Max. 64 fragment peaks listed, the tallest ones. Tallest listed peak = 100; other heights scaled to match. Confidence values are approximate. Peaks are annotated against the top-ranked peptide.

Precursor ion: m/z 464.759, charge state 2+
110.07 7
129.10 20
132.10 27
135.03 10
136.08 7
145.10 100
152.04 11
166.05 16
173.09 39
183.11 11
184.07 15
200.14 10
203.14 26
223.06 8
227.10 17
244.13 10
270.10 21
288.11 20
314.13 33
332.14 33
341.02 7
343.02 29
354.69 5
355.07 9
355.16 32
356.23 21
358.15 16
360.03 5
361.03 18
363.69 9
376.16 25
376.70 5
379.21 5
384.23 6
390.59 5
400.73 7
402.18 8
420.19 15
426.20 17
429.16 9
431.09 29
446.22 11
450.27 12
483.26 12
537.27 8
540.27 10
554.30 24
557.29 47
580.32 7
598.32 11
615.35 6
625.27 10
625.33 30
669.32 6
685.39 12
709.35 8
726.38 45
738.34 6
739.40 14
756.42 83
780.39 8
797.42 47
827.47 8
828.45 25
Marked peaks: 132.10 y1+, 203.14 y2+, 557.29 y5+, 685.39 y6+, 756.42 y7+, 827.47 y8+, 173.09 b2+, 244.13 b3+, 598.32 b6+, 726.38 b7+, 363.69 b7++, 797.42 b8+, 540.27 y5-NH3+, 739.40 y7-NH3+, 709.35 b7-NH3+, 354.69 b7-H2O++, 780.39 b8-NH3+, 145.10 a2+, 200.14 internal AK, 227.10 internal PE, 355.16 internal PEQ, 426.20 internal PEQA, 483.26 internal KPEQ
What it could be:
1. TAAKPEQAL: very high
Calculated monoisotopic mass: 927.5025 Da | Explained intensity: 51% | Backbone bonds with an ion: 7 of 8 | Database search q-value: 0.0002 | Protein match: Carbohydrate-responsive element-binding protein (MLXIPL, Q9NP71) | Protein's organism: Homo sapiens | Order not shown by the fragments: P5-E6

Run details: Origin (species): Homo sapiens. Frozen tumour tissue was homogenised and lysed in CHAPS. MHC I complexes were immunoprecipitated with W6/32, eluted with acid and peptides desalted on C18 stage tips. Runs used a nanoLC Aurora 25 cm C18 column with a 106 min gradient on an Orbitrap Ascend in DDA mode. Recorded for this sample: material: primary tumor tissue (rectum); clinical group: rectum adenocarcinoma; extract: HLA class I peptides (W6/32 immunoprecipitation). Protease treatment was omitted before the peptides were measured. MS/MS acquired on Orbitrap Ascend.